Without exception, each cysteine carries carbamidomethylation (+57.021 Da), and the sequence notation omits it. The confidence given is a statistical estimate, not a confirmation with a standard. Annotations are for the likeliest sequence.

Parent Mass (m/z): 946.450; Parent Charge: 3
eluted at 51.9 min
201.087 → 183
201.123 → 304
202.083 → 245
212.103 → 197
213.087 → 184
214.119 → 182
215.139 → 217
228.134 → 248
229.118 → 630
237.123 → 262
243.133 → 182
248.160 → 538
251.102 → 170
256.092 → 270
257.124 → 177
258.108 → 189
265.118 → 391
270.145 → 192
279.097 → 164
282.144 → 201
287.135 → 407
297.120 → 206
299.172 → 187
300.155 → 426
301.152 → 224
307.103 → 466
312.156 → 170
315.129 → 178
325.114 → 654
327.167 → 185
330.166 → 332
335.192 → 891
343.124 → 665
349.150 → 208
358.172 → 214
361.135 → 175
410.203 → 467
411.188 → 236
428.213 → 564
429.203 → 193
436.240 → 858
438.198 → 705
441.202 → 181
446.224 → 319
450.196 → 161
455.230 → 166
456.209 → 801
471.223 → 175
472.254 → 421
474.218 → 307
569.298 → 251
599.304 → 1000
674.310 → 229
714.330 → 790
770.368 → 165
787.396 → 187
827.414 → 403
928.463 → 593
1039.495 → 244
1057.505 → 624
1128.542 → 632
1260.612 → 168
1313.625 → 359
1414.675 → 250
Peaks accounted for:
y2 +TK: 248.16
y3 +S: 335.19
y4 +T: 436.24
y5 +Y: 599.30
y5²⁺: 300.16
y6 +D: 714.33
y7 +L: 827.41
y8 +T: 928.46
y9 +E: 1057.51
y10 +A: 1128.54
y12 +GQ: 1313.63
y13 +T: 1414.68
b4: 361.14
b5 +I: 474.22
b13: 1260.61
y9-H2O: 1039.50
b3-H2O: 256.09
b4-H2O: 343.12
b5-H2O: 456.21
b6-H2O: 569.30
b8-H2O: 770.37
a5: 446.22
internal AE: 201.09
internal SI: 201.12
internal NS: 202.08
internal VN: 214.12
internal TL: 215.14
internal IN: 228.13
internal LD: 229.12
internal YT-CO: 237.12
internal DY-CO: 251.10
internal GQA: 257.12
internal YT: 265.12
internal DY: 279.10
internal TGQ: 287.14
internal SVN: 301.15
internal TLD-H2O: 312.16
internal TLD: 330.17
internal NAY: 349.15
internal TGQA: 358.17
internal NAYT: 450.20
Possible peptides:
1) EGSSIINSTSVNAYTGQAETLDYTSTK	very strong
Modified residues: none
Theoretical neutral mass: 2836.3250 Da
Matched intensity: 70%
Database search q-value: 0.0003
Residues the ladder does not order: E1-S4, I6-A13, G16-Q17, T26-K27

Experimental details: Digest: trypsin. Acquired with HCD fragmentation.